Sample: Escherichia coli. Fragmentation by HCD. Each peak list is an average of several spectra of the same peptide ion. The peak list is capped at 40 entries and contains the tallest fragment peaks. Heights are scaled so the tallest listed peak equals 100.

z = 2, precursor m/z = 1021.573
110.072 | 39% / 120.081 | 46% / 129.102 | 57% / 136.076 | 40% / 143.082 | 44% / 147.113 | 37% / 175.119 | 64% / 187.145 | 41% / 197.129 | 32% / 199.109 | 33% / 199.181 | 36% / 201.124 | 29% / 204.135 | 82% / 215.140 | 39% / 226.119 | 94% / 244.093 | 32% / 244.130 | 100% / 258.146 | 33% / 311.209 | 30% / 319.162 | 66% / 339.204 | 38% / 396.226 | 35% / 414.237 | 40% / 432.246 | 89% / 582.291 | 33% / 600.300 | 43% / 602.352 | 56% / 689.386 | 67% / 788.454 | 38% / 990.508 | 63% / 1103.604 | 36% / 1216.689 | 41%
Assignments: 147.11 [y1 +K]; 204.14 [y2 +G]; 319.16 [y3 +D]; 432.25 [y4 +L]; 602.35 [y6 +GI]; 689.39 [y7 +S]; 788.45 [y8 +V]; 990.51 [y10 +SD]; 1103.60 [y11 +L]; 1216.69 [y12 +L]; 143.08 [b2 +AA]; 244.13 [b3 +T]; 414.24 [b5 +LG]; 600.30 [b7 +AD]; 129.10 [y1-H2O]; 226.12 [b3-H2O]; 339.20 [b4-H2O]; 396.23 [b5-H2O]; 582.29 [b7-H2O]; 187.15 [int(TL-CO)]; 197.13 [int(TL-H2O)]; 201.12 [int(LS)]; 215.14 [int(TL)]; 244.09 [int(GAD)]; 258.15 [int(SGI)]
Suggested sequence: AATLGADLILLSDVSGILDGK
Confidence: very strong, 99%
Formula: C90H156N22O31 | Matched intensity: 81% | Cleavages seen: 14 of 20 | Source protein: Acetylglutamate kinase (argB, P0A6C8) | Residues: 169-189 | Residues the ladder does not order: L4-G5, A6-D7, S12-D13, G16-I17